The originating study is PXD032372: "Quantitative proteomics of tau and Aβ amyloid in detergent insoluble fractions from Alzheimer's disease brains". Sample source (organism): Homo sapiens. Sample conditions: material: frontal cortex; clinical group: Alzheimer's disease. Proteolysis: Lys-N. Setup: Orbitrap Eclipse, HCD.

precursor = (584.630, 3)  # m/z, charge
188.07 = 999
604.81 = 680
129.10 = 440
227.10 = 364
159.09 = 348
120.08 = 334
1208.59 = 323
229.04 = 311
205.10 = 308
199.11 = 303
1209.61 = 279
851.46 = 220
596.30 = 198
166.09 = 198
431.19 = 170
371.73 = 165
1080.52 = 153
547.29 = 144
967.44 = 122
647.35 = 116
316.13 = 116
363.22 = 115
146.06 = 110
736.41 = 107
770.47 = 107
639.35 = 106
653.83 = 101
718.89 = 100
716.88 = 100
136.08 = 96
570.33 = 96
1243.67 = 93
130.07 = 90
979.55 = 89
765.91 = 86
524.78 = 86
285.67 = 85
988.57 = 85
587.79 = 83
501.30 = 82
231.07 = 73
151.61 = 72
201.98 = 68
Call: KLFRFASENDLPEW [90%]
PTMs: none
Formula: C82H118N20O23
Theoretical neutral mass: 1750.8679 Da
Explained intensity: 33%
Bonds covered: 5 of 13
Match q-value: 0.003
Residues whose order the peaks leave open: K1-E8, P12-E13
Peak assignments: 205.10 -> y1+, 431.19 -> y3+, 979.55 -> b8+, 547.29 -> b9++, 1208.59 -> b10+, 604.81 -> b10++, 316.13 -> y2-H2O+, 596.30 -> b10-NH3++, 120.08 -> imm. F, 159.09 -> imm. W